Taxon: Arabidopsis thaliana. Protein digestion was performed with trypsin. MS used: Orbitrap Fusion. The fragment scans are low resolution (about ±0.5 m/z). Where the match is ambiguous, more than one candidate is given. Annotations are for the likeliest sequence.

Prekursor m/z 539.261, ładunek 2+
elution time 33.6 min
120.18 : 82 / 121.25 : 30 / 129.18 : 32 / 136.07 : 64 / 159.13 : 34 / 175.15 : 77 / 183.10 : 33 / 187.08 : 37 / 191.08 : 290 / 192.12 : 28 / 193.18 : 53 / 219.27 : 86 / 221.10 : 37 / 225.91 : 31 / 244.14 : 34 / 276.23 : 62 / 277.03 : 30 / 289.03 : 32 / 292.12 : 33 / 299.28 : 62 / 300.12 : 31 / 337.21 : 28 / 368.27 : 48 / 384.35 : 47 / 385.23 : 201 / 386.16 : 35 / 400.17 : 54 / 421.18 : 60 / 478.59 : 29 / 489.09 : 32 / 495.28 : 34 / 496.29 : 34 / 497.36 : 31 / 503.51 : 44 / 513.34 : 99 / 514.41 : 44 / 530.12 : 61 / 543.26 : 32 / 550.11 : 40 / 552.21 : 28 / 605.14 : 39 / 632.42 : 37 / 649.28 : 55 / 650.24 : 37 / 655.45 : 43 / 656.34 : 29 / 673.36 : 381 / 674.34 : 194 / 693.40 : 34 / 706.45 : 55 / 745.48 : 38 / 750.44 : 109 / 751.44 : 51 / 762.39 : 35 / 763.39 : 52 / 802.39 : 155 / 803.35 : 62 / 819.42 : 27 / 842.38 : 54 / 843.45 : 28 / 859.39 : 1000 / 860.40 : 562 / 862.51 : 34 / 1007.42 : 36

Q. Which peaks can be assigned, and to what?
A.
Imm-F	120.18
y1	175.15
a2	191.08
b2	219.27
b3	276.23
y5++	337.21
y3-NH3	368.27
y3	385.23
y3 iso1	386.16
y4-NH3	496.29
y4	513.34
y4 iso1	514.41
y5	673.36
y5 iso1	674.34
b6	693.40
y6	802.39
y6 iso1	803.35
y7-NH3	842.38
y7-NH3 iso1	843.45
y7	859.39
y7 iso1	860.40

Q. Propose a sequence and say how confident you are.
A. AFGEC[Carbamidomethyl]QPLR
Confidence: very strong, 99%
Other contenders: none found

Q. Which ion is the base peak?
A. The peak at m/z 859.39 is the ion y7, which here means the last 7 residues (GECQPLR), charge 1+.

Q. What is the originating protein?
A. Sucrose-phosphate synthase 4 (SPS4, F4JLK2), residues 524 to 532; the same sequence is also encoded elsewhere (other genes: 4).

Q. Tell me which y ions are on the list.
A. y1, y3, y4, y5, y6 and y7.